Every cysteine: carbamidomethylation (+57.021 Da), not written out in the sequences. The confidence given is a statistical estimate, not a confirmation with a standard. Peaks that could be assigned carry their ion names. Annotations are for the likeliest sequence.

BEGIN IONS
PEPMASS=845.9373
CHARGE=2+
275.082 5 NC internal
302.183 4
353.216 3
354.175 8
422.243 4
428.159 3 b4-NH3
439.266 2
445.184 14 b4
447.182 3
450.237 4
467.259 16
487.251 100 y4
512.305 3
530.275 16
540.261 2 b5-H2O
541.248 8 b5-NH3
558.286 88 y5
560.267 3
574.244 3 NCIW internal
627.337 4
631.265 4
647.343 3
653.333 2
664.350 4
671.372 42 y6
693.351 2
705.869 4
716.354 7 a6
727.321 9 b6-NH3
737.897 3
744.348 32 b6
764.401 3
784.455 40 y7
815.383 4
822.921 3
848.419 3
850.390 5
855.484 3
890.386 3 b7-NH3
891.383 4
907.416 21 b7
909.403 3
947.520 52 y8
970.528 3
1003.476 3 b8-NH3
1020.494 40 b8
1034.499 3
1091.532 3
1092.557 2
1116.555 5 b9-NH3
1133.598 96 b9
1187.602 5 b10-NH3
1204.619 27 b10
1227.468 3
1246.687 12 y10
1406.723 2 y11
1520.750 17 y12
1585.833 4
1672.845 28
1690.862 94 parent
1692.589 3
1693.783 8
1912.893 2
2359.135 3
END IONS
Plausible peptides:
- GLNCIWYIIAPENK (prob. 0.99)
Modified residues: only the fixed ones
Elemental formula: C78H119N19O21S
Theoretical neutral mass: 1689.8549 Da
Precursor mass error: +3.1 ppm
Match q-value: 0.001
Protein match: Cubilin (Cubn, Q9JLB4)
Species: Mus musculus
Precursor neutral mass: 1689.860 Da

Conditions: The material is from Mus musculus. Recorded for this sample: material: kidney. Enzymatic digestion was performed using trypsin. Analysis was carried out on timsTOF Pro. Peaks come from MaxQuant's processed lists, in which most multiply charged fragments are given as 1+.